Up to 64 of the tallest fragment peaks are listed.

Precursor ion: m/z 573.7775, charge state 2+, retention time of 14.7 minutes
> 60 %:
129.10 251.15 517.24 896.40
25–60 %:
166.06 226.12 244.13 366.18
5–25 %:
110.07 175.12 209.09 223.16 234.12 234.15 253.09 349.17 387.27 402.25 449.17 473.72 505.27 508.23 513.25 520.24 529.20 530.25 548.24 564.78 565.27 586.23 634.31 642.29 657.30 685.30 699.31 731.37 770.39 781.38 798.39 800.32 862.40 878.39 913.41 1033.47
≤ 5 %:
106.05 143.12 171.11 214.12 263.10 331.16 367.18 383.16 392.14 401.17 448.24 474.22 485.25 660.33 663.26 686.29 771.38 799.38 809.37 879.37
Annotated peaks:
| m/z | ion |
|---|---|
| 106.05 | y1 |
| 110.07 | imm(H) |
| 223.16 | a2 |
| 234.15 | y2 |
| 244.13 | y5-H2O++ |
| 251.15 | b2 |
| 253.09 | HD internal |
| 263.10 | DF internal |
| 331.16 | y3-H2O |
| 349.17 | y3 |
| 366.18 | b3 |
| 401.17 | EGVD internal |
| 448.24 | y4 |
| 449.17 | DFEG internal |
| 505.27 | y5 |
| 508.23 | y9-H2O++ |
| 513.25 | b4 |
| 517.24 | y9++ |
| 564.78 | parent-H2O++ |
| 565.27 | parent-NH3++ |
| 634.31 | y6 |
| 642.29 | b5 |
| 699.31 | b6 |
| 770.39 | a7 |
| 781.38 | y7 |
| 798.39 | b7 |
| 878.39 | y8-H2O |
| 879.37 | y8-NH3 |
| 896.40 | y8 |
| 913.41 | b8 |
| 1033.47 | y9 |
Call: IHDFEGVDKS, probability 0.99
Mods: none; Error: +4.5 ppm; Cleavages seen: 9 of 9; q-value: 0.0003; From protein: L-threonine dehydrogenase (C3Y92_00550, A0A4P6HFU0); Residues: 121-130; Neutral mass: 1145.540 Da

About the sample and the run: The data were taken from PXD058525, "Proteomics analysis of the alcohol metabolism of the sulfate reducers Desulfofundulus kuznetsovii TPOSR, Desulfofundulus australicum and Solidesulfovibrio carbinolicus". The sample: material: cells; genotype: wild type; treatment: electron donor: methanol; dose: 20 mM; medium: sulfate basal medium with cobalt and vitamin B12; time: mid-exponential phase. Digestion enzyme: trypsin. Instrument used: Orbitrap Exploris 480. Fragmentation used: HCD.